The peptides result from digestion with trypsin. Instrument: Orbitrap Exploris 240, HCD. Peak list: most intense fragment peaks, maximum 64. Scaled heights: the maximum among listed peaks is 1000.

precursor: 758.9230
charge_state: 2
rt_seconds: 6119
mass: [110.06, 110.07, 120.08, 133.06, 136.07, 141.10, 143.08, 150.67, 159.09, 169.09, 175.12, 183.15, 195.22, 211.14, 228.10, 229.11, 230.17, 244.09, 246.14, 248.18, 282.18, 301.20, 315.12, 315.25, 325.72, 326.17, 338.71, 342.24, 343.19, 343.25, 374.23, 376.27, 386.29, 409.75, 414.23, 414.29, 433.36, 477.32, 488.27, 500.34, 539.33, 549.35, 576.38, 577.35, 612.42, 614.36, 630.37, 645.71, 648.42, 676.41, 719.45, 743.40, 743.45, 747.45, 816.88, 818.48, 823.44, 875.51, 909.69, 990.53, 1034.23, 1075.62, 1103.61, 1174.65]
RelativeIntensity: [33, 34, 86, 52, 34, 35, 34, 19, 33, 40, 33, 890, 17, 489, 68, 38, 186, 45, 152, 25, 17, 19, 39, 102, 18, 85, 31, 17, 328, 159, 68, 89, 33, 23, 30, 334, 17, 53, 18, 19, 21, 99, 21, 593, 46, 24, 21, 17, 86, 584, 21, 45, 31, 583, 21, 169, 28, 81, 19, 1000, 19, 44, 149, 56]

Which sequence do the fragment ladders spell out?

The precursor has m/z 758.9230 and charge 2+, which gives a neutral mass of 1515.831 Da.

Beginning at water plus a proton (19.018), read the y ions from the C-terminus:
y1 133.06: +114.04 = N
y2 246.14: +113.08 = L/I
y3 343.19: +97.05 = P
y4 414.23: +71.04 = A
Whole peptide (MH+) minus the last y ion: 1102.61 = an unassigned stretch

Here is the b series, read from the N-terminus and starting from a proton (1.007):
b1 343.25: +342.24 = L/I with the terminal +229.16
b2 414.29: +71.04 = A
b3 577.35: +163.06 = Y
b4 676.41: +99.06 = V
b5 747.45: +71.04 = A
b6 818.48: +71.03 = A
b7 875.51: +57.03 = G
b8 990.53: +115.02 = D
b9 1103.61: +113.08 = L/I
b10 1174.65: +71.04 = A
Remaining mass between the last b ion and MH+ - H2O: 324.18 = an unassigned stretch

The peptide comes out as (tmt)-LAYVAAGDLAPIN, calculated mass 1515.850 Da. Caveat: nothing in these steps tells L from I.

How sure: very high, 99%
Marked peaks: y1 +N (133.06) | y2 +I (246.14) | y3 +P (343.19) | y4 +A (414.23) | b1 +(tmt)-L (343.25) | b2 +A (414.29) | b3 +Y (577.35) | b4 +V (676.41) | b5 +A (747.45) | b6 +A (818.48) | b7 +G (875.51) | b8 +D (990.53) | b9 +L (1103.61) | b10 +A (1174.65) | y2-NH3 (229.11) | y3-NH3 (326.17) | a1 (315.25) | a2 (386.29) | a3 (549.35) | a4 (648.42) | a5 (719.45) | a9 (1075.62) | internal AP-CO (141.10) | internal AA (143.08) | internal AP (169.09) | internal PI-CO (183.15) | internal PI (211.14) | internal AGD (244.09) | internal LAP (282.18) | internal AAGD (315.12) | imm. Y (136.07) | cleaved tag (230.17)